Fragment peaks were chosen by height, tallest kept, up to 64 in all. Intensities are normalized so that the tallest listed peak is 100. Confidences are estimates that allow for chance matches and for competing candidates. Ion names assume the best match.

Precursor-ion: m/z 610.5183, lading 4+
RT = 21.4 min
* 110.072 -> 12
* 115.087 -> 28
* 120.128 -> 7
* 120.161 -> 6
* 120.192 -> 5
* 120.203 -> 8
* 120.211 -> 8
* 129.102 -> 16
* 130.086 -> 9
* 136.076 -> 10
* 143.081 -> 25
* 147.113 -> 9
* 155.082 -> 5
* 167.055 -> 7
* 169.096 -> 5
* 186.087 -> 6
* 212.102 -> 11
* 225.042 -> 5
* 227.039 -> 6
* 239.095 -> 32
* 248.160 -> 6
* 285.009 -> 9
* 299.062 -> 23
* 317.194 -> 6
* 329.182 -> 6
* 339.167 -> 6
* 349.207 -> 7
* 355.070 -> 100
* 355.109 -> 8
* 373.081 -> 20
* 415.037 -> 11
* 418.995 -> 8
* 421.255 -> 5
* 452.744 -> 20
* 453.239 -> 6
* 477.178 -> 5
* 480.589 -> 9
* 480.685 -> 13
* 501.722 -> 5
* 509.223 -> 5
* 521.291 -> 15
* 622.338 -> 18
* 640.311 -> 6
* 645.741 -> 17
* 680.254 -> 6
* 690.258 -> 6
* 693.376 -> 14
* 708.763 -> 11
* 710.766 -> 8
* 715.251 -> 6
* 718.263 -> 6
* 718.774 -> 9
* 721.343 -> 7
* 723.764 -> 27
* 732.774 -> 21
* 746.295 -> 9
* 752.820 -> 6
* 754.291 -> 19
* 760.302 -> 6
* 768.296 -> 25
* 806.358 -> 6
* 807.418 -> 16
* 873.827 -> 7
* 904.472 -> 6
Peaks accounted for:
- y1 +K, 147.113
- y2 +T, 248.160
- y3 +T, 349.207
- y5 +TA, 521.291
- y6 +T, 622.338
- y7 +A, 693.376
- y8 +N, 807.418
- y9 +P, 904.472
- y9^2, 452.744
- b2 +AA, 143.081
- b14^2, 645.741
- b16^2 +SS, 732.774
- b17^2 +A, 768.296
- y1-H2O, 129.102
- y1-NH3, 130.086
- b15-H2O^2, 680.254
- a2, 115.087
- Imm-H, 110.072
Putative peptide: AANNAAGHGSNATDSSAPNATTATTK, carrying a potassium ion in place of a proton (+37.956 Da) at an undetermined site
Confidence in the match: 40%
Runners-up: n/a
Observed mass: 2438.044 Da

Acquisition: The sample was taken from Drosophila melanogaster. Proteins were digested with trypsin. Recorded with HCD fragmentation (instrument: Q Exactive).